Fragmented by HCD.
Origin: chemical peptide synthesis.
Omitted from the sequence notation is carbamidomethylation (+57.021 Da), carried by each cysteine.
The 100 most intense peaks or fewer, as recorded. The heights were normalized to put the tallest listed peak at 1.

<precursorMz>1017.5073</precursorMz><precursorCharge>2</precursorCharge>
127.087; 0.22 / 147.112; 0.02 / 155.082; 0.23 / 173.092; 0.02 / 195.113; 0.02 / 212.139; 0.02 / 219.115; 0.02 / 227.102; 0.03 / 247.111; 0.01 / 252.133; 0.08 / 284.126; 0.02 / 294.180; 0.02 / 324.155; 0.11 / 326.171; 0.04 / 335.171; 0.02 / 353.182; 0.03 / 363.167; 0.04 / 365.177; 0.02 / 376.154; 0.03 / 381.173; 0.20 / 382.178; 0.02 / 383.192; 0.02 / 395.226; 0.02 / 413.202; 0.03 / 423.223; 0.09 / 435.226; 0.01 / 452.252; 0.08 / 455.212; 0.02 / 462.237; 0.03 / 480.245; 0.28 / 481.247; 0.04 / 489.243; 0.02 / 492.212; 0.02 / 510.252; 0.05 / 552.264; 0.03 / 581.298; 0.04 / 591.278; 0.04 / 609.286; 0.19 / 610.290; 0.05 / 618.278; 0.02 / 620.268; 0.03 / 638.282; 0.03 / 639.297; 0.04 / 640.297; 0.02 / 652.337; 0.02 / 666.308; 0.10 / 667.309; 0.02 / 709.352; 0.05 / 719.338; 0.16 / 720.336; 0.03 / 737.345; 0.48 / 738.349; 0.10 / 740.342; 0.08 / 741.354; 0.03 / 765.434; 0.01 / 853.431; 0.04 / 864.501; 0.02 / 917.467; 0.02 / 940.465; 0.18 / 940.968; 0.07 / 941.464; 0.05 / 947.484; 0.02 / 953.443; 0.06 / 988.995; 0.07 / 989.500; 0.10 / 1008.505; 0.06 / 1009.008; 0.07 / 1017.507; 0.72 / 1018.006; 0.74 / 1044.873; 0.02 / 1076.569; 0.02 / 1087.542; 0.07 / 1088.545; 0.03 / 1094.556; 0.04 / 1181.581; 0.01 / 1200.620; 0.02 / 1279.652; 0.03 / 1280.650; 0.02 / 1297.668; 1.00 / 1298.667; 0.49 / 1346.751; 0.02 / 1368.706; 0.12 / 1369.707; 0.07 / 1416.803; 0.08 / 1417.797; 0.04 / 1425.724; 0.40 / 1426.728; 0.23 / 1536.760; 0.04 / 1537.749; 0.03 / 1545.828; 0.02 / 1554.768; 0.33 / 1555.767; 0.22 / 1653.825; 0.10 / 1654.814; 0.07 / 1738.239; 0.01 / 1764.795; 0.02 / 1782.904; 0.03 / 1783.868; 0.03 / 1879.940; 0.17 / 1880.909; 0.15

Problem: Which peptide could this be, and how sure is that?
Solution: GPPEVEGAPLFSLTEESFK
Match probability: 98%

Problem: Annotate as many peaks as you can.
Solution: 147.112 y1, 294.180 y2, 510.252 y4, 639.297 y5, 740.342 y6, 853.431 y7, 940.465 y8, 1087.542 y9, 1200.620 y10, 1297.668 y11, 1368.706 y12, 1425.724 y13, 1554.768 y14, 1879.940 y17, 988.995 y18 2+, 155.082 b2, 252.133 b3, 381.173 b4, 480.245 b5, 609.286 b6, 666.308 b7, 737.345 b8, 947.484 b10, 1094.556 b11, 1181.581 b12, 1279.652 y11-H2O, 1536.760 y14-H2O, 363.167 b4-H2O, 462.237 b5-H2O, 591.278 b6-H2O, 719.338 b8-H2O, 127.087 a2, 353.182 a4, 452.252 a5, 709.352 a8, 1008.505 precursor-H2O 2+, 1017.507 precursor 2+, 195.113 int. PP, 227.102 int. PE, 324.155 int. PPE, 326.171 int. PEV, 423.223 int. PPEV, 455.212 int. PEVE, 552.264 int. PPEVE, 382.178 b4 13C, 481.247 b5 13C, 610.290 b6 13C, 640.297 y5 13C, 667.309 b7 13C, 720.336 b8-H2O 13C, 738.349 b8 13C, 941.464 y8 13C, 989.500 y18 2+ 13C, 1009.008 precursor-H2O 2+ 13C, 1018.006 precursor 2+ 13C, 1088.545 y9 13C, 1280.650 y11-H2O 13C, 1298.667 y11 13C, 1369.707 y12 13C, 1426.728 y13 13C, 1555.767 y14 13C

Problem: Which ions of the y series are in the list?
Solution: y1, y2, y4, y5, y6, y7, y8, y9, y10, y11, y12, y13, y14, y17 and y18.

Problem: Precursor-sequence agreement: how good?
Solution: Computed m/z 1017.5069, giving +0.3 ppm error.